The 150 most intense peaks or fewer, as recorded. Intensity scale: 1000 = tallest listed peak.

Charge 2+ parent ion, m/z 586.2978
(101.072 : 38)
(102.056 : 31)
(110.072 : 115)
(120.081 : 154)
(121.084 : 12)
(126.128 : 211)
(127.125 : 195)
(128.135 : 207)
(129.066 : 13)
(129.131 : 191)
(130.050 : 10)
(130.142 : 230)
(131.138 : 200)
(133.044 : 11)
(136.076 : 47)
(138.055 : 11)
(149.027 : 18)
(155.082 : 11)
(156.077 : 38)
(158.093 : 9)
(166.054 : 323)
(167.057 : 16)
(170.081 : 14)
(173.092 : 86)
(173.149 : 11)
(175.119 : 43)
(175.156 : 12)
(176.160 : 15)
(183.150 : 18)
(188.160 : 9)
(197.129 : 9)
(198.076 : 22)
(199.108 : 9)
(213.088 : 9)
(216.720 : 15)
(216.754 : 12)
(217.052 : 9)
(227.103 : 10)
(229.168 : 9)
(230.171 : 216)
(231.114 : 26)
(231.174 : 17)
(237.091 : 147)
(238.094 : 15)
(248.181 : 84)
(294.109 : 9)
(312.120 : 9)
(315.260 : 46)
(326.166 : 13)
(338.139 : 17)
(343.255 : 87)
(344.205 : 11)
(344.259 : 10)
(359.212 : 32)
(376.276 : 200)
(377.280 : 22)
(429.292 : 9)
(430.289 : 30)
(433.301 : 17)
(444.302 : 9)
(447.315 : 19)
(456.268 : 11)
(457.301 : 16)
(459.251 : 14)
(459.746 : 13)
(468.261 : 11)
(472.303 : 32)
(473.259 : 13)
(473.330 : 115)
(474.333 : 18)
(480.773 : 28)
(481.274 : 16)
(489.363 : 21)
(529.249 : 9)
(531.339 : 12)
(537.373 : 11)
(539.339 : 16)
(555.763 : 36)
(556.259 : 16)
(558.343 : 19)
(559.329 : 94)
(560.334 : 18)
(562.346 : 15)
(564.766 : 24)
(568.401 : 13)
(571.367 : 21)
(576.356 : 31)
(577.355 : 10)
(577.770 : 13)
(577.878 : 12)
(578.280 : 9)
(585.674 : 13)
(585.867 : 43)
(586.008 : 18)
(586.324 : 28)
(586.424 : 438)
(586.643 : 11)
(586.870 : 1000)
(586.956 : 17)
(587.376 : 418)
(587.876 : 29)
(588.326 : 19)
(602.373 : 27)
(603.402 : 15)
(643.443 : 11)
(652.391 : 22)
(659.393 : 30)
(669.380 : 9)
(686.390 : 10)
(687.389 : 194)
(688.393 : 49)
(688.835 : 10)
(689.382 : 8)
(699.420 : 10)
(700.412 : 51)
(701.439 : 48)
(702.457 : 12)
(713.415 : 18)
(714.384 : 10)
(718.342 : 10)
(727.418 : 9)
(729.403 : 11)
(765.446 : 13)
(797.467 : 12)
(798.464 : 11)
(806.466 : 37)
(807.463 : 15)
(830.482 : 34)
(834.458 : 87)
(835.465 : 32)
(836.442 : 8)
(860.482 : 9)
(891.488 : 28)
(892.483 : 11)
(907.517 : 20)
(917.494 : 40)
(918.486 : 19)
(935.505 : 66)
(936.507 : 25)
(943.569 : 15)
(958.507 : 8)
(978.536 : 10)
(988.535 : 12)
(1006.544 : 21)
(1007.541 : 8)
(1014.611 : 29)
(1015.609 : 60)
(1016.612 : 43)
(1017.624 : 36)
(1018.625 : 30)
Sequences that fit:
  [+229.1629]-ISEQFTAM[+15.9949], 0.99
Modifications: a TMT 6/10/11-plex tag on the N-terminus and oxidation on M8
Calculated mass: 1170.5794 Da
Error: +1.4 ppm
Explained intensity: 43%
Peptide ends: one end was not made by the enzyme
Order not fixed by the main ion series: none
Ion assignments: 166.054 y(1) +M[+15.9949], 237.091 y(2) +A, 338.139 y(3) +T, 343.255 b(1) +[+229.1629]-I, 430.289 b(2) +S, 559.329 b(3) +E, 687.389 b(4) +Q, 834.458 b(5) +F, 935.505 b(6) +T, 1006.544 b(7) +A, 173.092 y(2)-CH4SO, 669.380 b(4)-H2O, 917.494 b(6)-H2O, 988.535 b(7)-H2O, 315.260 a(1), 531.339 a(3), 659.393 a(4), 806.466 a(5), 101.072 Imm-Q, 102.056 Imm-E, 120.081 Imm-F, 230.171 tag ion, 126.128 reporter ion, 127.125 reporter ion, 128.135 reporter ion, 129.131 reporter ion, 130.142 reporter ion, 131.138 reporter ion, 121.084 Imm-F iso1, 167.057 y(1) iso1, 231.174 tag ion iso1, 238.094 y(2) iso1, 344.259 b(1) iso1, 560.334 b(3) iso1, 688.393 b(4) iso1, 807.463 a(5) iso1, 835.465 b(5) iso1, 936.507 b(6) iso1, 1007.541 b(7) iso1

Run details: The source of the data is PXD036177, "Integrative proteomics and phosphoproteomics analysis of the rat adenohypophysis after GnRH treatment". The sample was prepared from Rattus norvegicus. Conditions of this sample: material: adenohypophysis; multiplexed conditions: negative control and GnRH (gonadorelin) treated. Cleavage enzyme: trypsin. Data were collected with HCD fragmentation on Q Exactive HF.